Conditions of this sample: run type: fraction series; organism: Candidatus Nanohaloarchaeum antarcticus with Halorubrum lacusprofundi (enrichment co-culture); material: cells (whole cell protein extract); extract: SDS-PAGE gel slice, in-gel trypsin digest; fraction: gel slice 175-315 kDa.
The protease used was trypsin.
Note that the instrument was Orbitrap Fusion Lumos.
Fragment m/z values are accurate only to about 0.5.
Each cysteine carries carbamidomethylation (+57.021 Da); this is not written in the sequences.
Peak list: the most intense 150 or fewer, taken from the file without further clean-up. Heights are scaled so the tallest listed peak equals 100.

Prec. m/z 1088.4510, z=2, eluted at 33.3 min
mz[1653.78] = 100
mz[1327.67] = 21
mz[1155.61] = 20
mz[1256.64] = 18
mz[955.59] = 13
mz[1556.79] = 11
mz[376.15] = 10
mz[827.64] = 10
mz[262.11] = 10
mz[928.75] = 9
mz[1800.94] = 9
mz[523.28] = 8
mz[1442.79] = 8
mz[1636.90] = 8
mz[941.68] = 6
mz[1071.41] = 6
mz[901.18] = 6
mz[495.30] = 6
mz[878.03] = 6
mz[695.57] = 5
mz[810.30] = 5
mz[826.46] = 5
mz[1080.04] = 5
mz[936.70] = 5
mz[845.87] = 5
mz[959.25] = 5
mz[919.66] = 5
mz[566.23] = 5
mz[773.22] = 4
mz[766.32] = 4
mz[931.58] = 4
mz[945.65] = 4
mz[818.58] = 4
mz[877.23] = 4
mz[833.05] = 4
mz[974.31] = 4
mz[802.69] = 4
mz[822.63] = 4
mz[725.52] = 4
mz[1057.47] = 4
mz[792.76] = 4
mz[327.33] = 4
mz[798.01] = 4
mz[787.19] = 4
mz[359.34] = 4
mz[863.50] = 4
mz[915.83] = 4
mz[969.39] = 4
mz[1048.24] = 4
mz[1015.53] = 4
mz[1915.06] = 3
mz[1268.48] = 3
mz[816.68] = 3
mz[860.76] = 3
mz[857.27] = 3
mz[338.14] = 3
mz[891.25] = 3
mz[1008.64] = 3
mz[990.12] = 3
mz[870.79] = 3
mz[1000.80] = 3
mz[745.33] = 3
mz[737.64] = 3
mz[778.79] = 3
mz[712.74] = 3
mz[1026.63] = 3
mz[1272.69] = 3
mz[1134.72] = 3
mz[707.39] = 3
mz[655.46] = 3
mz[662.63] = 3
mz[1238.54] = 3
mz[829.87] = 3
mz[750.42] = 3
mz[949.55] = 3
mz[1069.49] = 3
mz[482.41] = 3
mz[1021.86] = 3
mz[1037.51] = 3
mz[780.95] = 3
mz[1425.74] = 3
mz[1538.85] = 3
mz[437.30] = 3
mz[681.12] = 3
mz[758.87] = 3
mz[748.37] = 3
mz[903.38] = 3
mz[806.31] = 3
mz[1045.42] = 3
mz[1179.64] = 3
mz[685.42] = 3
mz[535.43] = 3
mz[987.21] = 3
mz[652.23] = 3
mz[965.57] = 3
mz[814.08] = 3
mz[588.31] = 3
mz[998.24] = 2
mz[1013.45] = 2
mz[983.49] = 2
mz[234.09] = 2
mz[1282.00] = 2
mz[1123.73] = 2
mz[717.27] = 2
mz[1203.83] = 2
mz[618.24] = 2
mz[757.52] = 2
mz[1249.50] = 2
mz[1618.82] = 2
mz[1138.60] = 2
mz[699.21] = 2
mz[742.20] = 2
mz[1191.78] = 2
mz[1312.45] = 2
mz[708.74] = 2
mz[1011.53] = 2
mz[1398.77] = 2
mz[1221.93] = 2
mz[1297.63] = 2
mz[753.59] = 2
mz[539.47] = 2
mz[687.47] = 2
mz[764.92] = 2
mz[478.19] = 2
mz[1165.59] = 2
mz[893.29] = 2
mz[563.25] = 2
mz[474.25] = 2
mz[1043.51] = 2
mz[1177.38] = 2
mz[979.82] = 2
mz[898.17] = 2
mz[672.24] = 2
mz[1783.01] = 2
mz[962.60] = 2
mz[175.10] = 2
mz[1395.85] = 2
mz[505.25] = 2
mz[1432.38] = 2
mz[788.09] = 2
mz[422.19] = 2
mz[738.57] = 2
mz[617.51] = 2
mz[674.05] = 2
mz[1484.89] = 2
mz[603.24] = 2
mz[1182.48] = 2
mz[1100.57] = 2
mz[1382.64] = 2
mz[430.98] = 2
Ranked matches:
#1 TCNFPNDATAEEMEEVYR	99%
Elemental formula: C90H134N24O35S2; Calculated monoisotopic mass: 2174.8885 Da; Error: -0.5 ppm; Explained intensity: 42%; Backbone bonds with an ion: 14 of 17; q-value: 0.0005; Order not shown by the fragments: T1-C2, A10-E11, Y17-R18
Marked peaks:
234.09 → a2
262.11 → b2
338.14 → y2
376.15 → b3
437.30 → y3
495.30 → a4
505.25 → b4-H2O
523.28 → b4
566.23 → y4
695.57 → y5
717.27 → b6-NH3
826.46 → y6
827.64 → y14++
903.38 → b8-NH3
955.59 → y7
1138.60 → y9-NH3
1155.61 → y9
1238.54 → y10-H2O
1256.64 → y10
1327.67 → y11
1425.74 → y12-NH3
1442.79 → y12
1556.79 → y13
1653.78 → y14
1800.94 → y15